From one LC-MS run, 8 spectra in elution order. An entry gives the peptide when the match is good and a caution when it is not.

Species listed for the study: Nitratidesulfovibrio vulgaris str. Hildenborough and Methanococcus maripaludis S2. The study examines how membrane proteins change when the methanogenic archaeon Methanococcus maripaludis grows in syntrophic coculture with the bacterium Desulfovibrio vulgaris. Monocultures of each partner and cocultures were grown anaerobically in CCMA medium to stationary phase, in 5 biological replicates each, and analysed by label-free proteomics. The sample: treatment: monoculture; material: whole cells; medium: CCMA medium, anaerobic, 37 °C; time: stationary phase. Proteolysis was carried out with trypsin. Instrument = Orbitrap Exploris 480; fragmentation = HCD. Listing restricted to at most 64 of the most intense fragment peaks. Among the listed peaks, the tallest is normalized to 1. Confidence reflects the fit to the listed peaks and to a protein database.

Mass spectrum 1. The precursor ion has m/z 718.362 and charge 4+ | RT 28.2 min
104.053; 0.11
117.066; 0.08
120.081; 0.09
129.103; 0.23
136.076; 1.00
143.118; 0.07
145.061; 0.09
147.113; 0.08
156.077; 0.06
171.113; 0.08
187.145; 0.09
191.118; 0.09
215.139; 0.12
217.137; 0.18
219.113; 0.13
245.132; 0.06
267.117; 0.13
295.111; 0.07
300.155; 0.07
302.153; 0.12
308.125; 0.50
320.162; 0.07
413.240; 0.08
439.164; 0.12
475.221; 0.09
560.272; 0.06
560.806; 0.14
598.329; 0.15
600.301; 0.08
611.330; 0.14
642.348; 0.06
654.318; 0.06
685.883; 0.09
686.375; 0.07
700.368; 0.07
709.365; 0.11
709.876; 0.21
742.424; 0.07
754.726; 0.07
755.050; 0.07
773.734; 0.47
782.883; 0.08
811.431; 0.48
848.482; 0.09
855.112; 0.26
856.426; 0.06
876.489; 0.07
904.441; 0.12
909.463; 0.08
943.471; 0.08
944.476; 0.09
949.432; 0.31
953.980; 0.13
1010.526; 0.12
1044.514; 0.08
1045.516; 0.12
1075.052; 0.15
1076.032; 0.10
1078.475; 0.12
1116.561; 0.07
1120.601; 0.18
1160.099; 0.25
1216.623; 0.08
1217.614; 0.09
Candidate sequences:
#1 SGYMIGIELVKDKETKEPYEYSYK (0.99)
What each peak is: 147.11 y1+ | 560.27 y4+ | 949.43 y7+ | 475.22 y7++ | 1078.48 y8+ | 654.32 y10++ | 782.88 y12++ | 904.44 y14++ | 953.98 y15++ | 1010.53 y16++ | 1075.05 y17++ | 754.73 y18+++ | 1160.10 y19++ | 773.73 y19+++ | 1216.62 y20++ | 811.43 y20+++ | 855.11 y21+++ | 909.46 y22+++ | 145.06 b2+ | 308.13 b3+ | 439.16 b4+ | 598.33 b16+++ | 129.10 y1-H2O+ | 709.37 b13-NH3++ | 117.07 a2+ | 143.12 int. IG-CO | 171.11 int. IG | 217.14 int. MI-CO | 245.13 int. MI | 267.12 int. YM-CO | 295.11 int. YM | 300.16 int. GIE | 302.15 int. MIG | 413.24 int. IGIE | 104.05 M immonium | 136.08 Y immonium

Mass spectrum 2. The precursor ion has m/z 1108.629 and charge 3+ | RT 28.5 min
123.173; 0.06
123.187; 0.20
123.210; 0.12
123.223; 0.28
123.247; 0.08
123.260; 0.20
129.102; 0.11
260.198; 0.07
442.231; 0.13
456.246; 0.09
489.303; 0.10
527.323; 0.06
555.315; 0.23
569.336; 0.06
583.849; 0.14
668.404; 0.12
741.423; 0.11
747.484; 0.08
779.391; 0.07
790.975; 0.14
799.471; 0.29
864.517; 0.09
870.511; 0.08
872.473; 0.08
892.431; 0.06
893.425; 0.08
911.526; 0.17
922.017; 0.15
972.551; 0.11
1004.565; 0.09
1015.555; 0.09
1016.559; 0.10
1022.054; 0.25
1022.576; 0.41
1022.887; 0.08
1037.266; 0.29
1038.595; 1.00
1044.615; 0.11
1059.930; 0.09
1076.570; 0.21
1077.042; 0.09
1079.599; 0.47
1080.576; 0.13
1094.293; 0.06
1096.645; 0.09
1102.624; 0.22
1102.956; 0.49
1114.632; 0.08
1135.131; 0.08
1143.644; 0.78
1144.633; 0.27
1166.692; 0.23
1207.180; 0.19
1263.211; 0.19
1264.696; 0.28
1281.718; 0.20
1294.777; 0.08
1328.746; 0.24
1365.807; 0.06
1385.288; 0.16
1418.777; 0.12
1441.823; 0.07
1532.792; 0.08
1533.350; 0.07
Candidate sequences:
#1 VDVQLLKDGKVVASKFDTVDKPAAPAAATQLK (0.99)
What each peak is: 260.20 y2+ | 489.30 y4+ | 799.47 y8+ | 870.51 y9+ | 1038.60 y11+ | 1166.69 y12+ | 583.85 y12++ | 1281.72 y13+ | 741.42 y15++ | 872.47 y17++ | 1015.56 y20++ | 1114.63 y22++ | 1207.18 y24++ | 1264.70 y25++ | 1328.75 y26++ | 1385.29 y27++ | 1441.82 y28++ | 1037.27 y30+++ | 442.23 b4+ | 555.32 b5+ | 668.40 b6+ | 911.53 b8+ | 1096.65 b10+ | 1294.78 b12+ | 1365.81 b13+ | 790.98 b15++ | 864.52 b16++ | 922.02 b17++ | 972.55 b18++ | 1079.60 b20++ | 1143.64 b21++ | 1263.21 b24++ | 129.10 y1-H2O+ | 1135.13 b21-NH3++ | 527.32 a5+ | 1102.62 precursor-H2O+++ | 1102.96 precursor-NH3+++ | 456.25 int. DVQL

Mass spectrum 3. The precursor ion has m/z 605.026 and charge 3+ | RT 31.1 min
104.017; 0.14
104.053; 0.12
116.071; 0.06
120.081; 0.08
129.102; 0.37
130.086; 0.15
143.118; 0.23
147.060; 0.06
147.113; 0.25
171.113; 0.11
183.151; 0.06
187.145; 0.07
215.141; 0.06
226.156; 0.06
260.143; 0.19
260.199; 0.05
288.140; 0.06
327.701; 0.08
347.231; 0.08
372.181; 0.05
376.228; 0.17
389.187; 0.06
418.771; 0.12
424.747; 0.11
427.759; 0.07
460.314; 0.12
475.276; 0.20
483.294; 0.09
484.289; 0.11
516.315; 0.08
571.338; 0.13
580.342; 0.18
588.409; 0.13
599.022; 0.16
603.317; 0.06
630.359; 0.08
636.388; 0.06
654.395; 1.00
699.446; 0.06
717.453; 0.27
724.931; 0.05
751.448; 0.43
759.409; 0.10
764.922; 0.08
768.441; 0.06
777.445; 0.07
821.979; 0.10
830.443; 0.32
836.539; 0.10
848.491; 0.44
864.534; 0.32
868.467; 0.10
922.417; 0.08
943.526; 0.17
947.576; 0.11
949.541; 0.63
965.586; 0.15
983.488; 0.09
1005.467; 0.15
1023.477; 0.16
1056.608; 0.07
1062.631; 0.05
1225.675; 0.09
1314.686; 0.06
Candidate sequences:
#1 GIVRIDPLTMEKLSLK (0.50)
#2 GIVRIDPLTMEKLSIK (0.50)
I/L variants: identical fragment masses.
What each peak is under the best match: 147.11 y1+ | 260.20 y2+ | 347.23 y3+ | 460.31 y4+ | 588.41 y5+ | 717.45 y6+ | 848.49 y7+ | 424.75 y7++ | 949.54 y8+ | 475.28 y8++ | 1062.63 y9+ | 580.34 y10++ | 821.98 y14++ | 171.11 b2+ | 654.40 b6+ | 327.70 b6++ | 751.45 b7+ | 376.23 b7++ | 864.53 b8+ | 965.59 b9+ | 483.29 b9++ | 1225.68 b11+ | 777.45 b14++ | 129.10 y1-H2O+ | 130.09 y1-NH3+ | 699.45 y6-H2O+ | 571.34 y10-H2O++ | 636.39 b6-H2O+ | 947.58 b9-H2O+ | 768.44 b14-H2O++ | 143.12 a2+ | 836.54 a8+ | 599.02 precursor-H2O+++ | 187.15 int. LT-CO | 215.14 int. LT | 389.19 int. MEK | 484.29 int. VRID | 104.05 M immonium

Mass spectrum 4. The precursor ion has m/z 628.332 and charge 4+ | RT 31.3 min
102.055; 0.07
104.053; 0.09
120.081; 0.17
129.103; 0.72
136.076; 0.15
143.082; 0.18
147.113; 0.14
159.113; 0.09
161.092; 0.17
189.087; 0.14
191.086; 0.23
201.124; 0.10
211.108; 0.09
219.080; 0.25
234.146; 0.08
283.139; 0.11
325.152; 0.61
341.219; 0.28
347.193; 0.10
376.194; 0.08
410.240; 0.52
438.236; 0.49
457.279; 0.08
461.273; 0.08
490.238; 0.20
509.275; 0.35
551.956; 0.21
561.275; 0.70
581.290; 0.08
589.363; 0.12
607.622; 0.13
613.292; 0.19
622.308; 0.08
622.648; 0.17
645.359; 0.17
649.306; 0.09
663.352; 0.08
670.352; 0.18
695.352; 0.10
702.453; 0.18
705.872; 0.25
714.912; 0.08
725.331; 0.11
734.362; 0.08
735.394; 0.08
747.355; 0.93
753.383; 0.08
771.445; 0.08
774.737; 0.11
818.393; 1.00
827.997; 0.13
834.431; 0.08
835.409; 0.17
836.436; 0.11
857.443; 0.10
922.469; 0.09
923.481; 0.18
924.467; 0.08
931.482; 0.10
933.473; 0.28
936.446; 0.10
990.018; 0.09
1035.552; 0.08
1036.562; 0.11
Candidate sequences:
#1 TSSQKLPDDKAYMDEVLKNLSK (0.99)
What each peak is: 147.11 y1+ | 234.15 y2+ | 461.27 y4+ | 589.36 y5+ | 702.45 y6+ | 670.35 y11++ | 705.87 y12++ | 551.96 y14+++ | 933.47 y16++ | 622.65 y16+++ | 990.02 y17++ | 774.74 y20+++ | 189.09 b2+ | 645.36 b6+ | 857.44 b8+ | 129.10 y1-H2O+ | 457.28 y8-NH3++ | 924.47 y16-H2O++ | 161.09 a2+ | 102.06 E immonium | 104.05 M immonium | 136.08 Y immonium

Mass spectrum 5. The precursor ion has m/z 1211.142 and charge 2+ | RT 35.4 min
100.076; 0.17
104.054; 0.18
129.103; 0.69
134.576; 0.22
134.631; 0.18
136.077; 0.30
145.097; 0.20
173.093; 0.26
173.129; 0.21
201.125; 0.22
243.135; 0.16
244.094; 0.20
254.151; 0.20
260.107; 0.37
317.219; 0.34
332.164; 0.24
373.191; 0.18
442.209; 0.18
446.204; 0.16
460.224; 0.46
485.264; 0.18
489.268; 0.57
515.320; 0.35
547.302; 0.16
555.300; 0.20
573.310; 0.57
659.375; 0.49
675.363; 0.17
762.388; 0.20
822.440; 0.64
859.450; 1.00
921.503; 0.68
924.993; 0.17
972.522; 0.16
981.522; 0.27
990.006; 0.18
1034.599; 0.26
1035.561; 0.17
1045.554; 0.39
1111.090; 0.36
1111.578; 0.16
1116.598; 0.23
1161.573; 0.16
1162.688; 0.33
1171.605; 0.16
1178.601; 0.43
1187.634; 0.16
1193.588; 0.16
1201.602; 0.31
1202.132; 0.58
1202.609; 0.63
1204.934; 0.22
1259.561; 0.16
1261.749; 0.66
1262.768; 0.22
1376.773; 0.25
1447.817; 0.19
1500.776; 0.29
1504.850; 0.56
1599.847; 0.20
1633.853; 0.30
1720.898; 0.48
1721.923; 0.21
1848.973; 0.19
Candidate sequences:
#1 SLMQLQSEGADVKIVYGIGDAVK (0.99)
What each peak is: 317.22 y3+ | 489.27 y5+ | 659.38 y7+ | 822.44 y8+ | 921.50 y9+ | 1034.60 y10+ | 1162.69 y11+ | 1261.75 y12+ | 1376.77 y13+ | 1447.82 y14+ | 1504.85 y15+ | 1633.85 y16+ | 1720.90 y17+ | 1848.97 y18+ | 924.99 y18++ | 981.52 y19++ | 1045.55 y20++ | 1111.09 y21++ | 201.13 b2+ | 332.16 b3+ | 460.22 b4+ | 573.31 b5+ | 1500.78 b14+ | 1599.85 b15+ | 129.10 y1-H2O+ | 972.52 y19-H2O++ | 442.21 b4-H2O+ | 555.30 b5-H2O+ | 173.13 a2+ | 1202.13 precursor-H2O++ | 1202.61 precursor-NH3++ | 244.09 int. GAD | 260.11 int. MQ | 373.19 int. LMQ | 104.05 M immonium | 136.08 Y immonium

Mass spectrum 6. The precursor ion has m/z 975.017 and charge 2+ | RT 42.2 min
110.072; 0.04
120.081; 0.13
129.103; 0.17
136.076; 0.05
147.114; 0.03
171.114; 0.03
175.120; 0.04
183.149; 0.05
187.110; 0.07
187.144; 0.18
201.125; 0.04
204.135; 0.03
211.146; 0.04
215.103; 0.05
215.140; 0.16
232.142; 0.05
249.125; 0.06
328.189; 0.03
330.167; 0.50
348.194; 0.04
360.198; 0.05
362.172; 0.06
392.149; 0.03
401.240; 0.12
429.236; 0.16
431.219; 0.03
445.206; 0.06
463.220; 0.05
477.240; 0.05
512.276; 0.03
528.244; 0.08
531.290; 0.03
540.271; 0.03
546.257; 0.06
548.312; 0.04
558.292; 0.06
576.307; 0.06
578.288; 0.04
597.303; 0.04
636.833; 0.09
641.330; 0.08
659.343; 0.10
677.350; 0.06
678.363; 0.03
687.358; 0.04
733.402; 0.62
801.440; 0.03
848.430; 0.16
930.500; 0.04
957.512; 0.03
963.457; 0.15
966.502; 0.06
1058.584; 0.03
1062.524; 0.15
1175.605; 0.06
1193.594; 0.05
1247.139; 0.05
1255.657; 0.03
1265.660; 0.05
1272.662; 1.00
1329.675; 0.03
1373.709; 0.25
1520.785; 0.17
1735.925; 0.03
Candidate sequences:
#1 TIDVFTPIVDDPYLQGR (0.90)
What each peak is: 175.12 y1+ | 232.14 y2+ | 360.20 y3+ | 733.40 y6+ | 848.43 y7+ | 963.46 y8+ | 1062.52 y9+ | 1175.61 y10+ | 1272.66 y11+ | 636.83 y11++ | 1373.71 y12+ | 687.36 y12++ | 1520.79 y13+ | 215.14 b2+ | 330.17 b3+ | 429.24 b4+ | 576.31 b5+ | 677.35 b6+ | 558.29 b5-H2O+ | 659.34 b6-H2O+ | 187.14 a2+ | 401.24 a4+ | 548.31 a5+ | 966.50 precursor-NH3++ | 183.15 int. PI-CO | 187.11 int. DV-CO | 211.15 int. PI | 215.10 int. DV | 249.13 int. FT | 328.19 int. IDV | 348.19 int. VFT | 362.17 int. DVF | 463.22 int. DVFT | 540.27 int. PIVDD | 120.08 F immonium | 136.08 Y immonium

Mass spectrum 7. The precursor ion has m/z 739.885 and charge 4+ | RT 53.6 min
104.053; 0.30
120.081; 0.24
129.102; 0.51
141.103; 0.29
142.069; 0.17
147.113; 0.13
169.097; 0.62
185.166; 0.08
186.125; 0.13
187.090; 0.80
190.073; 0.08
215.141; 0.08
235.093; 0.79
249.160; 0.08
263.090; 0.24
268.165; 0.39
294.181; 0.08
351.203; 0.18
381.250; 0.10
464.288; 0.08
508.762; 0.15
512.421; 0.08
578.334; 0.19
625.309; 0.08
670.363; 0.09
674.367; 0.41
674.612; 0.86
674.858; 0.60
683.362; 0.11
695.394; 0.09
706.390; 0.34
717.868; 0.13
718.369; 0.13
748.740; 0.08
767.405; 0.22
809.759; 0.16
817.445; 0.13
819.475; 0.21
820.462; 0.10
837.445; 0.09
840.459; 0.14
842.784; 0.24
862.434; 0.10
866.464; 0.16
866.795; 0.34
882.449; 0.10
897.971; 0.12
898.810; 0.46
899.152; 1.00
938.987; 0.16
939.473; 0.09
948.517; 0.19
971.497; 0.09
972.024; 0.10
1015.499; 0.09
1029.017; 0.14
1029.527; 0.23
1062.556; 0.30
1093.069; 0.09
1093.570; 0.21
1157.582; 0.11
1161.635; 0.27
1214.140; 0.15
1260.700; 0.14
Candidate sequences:
#1 MMPAVIEKDFDSFGKVVNELQNLGFK (0.99)
What each peak is: 147.11 y1+ | 294.18 y2+ | 351.20 y3+ | 464.29 y4+ | 578.33 y5+ | 706.39 y6+ | 819.48 y7+ | 948.52 y8+ | 1062.56 y9+ | 1161.64 y10+ | 1260.70 y11+ | 840.46 y15++ | 897.97 y16++ | 971.50 y17++ | 1029.02 y18++ | 1093.07 y19++ | 1157.58 y20++ | 1214.14 y21++ | 809.76 y21+++ | 842.78 y22+++ | 866.46 y23+++ | 898.81 y24+++ | 263.09 b2+ | 1015.50 b9+ | 129.10 y1-H2O+ | 882.45 b8-H2O+ | 938.99 b17-H2O++ | 939.47 b17-NH3++ | 235.09 a2+ | 141.10 int. PA-CO | 169.10 int. PA | 186.13 int. GK | 268.17 int. PAV | 381.25 int. PAVI | 104.05 M immonium | 120.08 F immonium | 866.80 y23+++ M+1 | 899.15 y24+++ M+1 | 1029.53 y18++ M+1 | 1093.57 y19++ M+1

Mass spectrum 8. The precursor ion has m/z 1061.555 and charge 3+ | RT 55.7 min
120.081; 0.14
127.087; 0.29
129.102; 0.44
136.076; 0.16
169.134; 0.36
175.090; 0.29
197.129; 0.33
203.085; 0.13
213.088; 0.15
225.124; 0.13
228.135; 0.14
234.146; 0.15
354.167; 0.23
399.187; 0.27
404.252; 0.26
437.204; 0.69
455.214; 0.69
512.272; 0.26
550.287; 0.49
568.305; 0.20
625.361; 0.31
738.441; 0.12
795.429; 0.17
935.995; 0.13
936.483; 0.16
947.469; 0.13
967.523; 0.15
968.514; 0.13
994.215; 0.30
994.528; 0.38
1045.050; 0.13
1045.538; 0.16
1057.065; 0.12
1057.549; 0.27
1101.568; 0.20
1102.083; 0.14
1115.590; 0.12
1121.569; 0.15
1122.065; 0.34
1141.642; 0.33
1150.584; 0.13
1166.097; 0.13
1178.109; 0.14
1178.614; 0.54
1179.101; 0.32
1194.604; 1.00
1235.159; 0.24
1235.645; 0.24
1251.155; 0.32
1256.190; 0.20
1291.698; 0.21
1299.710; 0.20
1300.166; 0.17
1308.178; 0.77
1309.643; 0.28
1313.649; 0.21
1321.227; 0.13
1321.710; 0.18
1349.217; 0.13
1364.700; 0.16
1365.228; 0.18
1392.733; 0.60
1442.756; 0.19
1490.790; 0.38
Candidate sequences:
#1 (pyro)-QLETINIGELEEYILKYKDAFQVEEGK (0.90)
What each peak is: 1150.58 y10+ | 1313.65 y11+ | 1101.57 y18++ | 1166.10 y19++ | 1194.60 y20++ | 1251.16 y21++ | 1308.18 y22++ | 1364.70 y23++ | 225.12 b2+ | 354.17 b3+ | 455.21 b4+ | 568.31 b5+ | 795.43 b7+ | 129.10 y1-H2O+ | 437.20 b4-H2O+ | 550.29 b5-H2O+ | 197.13 a2+ | 120.08 F immonium | 136.08 Y immonium